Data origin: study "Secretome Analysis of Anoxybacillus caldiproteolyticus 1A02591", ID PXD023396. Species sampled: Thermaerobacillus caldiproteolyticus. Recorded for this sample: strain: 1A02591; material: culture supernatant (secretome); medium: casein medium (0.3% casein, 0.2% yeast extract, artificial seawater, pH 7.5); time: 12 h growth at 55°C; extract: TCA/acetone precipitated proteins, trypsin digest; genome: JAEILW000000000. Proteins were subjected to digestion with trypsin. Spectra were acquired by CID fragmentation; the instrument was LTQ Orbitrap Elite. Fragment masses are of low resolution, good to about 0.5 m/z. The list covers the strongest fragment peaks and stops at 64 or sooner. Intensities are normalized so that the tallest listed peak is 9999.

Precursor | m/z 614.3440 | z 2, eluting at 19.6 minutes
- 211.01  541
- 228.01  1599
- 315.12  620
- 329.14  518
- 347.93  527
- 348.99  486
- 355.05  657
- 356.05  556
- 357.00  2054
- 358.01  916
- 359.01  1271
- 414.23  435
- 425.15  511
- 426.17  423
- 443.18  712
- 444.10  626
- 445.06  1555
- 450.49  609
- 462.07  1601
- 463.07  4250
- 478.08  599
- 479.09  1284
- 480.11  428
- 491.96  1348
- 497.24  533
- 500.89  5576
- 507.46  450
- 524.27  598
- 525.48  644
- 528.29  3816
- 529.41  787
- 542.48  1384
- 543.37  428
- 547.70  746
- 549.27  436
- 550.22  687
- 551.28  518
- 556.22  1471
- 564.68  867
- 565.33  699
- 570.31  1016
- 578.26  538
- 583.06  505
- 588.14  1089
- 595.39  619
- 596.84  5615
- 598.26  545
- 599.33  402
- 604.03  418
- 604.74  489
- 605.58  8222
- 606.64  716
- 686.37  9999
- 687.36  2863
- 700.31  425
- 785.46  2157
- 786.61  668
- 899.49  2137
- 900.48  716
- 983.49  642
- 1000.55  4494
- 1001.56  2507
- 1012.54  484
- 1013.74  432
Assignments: 528.29 = y4, 686.37 = y6 +AS, 785.46 = y7 +V, 899.49 = y8 +N, 1000.55 = y9 +T, 500.89 = y9++, 564.68 = y10++ +Q, 228.01 = b2 +VQ, 329.14 = b3 +T, 443.18 = b4 +N, 700.31 = b7 +VAS, 414.23 = y3-NH3, 598.26 = y5-NH3, 983.49 = y9-NH3, 491.96 = y9-H2O++, 211.01 = b2-NH3, 425.15 = b4-H2O, 524.27 = b5-H2O, 595.39 = b6-H2O, 605.58 = precursor-H2O++, 529.41 = y4 M+1, 687.36 = y6 M+1, 786.61 = y7 M+1, 900.48 = y8 M+1, 1001.56 = y9 M+1
Interpretation: VQTNVASPQKR, probability 0.99
Monoisotopic mass: 1226.6731 Da | Mass error: +0.3 ppm | Matched intensity: 58% | Backbone bonds with an ion: 6 of 10 | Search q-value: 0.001 | Organism: Thermaerobacillus caldiproteolyticus | Residues whose order the peaks leave open: A6-S7, P8-R11